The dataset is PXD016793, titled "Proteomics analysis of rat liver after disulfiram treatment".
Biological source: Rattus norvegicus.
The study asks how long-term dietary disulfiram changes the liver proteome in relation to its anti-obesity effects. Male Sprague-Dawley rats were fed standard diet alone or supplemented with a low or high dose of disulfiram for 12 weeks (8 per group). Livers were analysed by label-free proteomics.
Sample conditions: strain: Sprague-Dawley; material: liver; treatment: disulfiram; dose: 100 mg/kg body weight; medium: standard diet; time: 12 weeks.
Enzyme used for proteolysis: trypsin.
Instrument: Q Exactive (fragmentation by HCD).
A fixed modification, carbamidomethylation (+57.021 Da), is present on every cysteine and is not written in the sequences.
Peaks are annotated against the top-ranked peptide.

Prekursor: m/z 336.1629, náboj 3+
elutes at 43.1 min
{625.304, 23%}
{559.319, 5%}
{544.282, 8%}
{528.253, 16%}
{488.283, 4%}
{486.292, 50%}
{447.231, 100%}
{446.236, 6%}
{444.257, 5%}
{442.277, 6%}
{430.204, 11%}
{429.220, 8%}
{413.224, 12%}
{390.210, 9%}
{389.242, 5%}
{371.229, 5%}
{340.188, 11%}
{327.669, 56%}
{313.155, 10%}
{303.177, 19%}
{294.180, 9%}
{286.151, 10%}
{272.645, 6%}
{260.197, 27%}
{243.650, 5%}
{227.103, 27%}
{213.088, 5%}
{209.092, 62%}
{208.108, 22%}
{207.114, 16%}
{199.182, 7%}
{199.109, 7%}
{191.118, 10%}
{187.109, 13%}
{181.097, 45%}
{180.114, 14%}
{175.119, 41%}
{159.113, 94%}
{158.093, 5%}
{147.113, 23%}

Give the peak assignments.
175.119 y1
413.224 y3
207.114 y3++
528.253 y4
625.304 y5
313.155 y5++
430.204 y7++
158.093 y1-NH3
191.118 a2

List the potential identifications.
FAYPDTHR
Reliability: very high

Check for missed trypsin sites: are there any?
Count: 0.

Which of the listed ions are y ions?
y1, y3, y4, y5 and y7.

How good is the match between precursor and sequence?
Expected m/z 336.1629; deviation 0.0 ppm.

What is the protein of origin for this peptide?
Catalase (Cat, P04762), residues 356 to 363 (other genes whose proteins hold it: 1).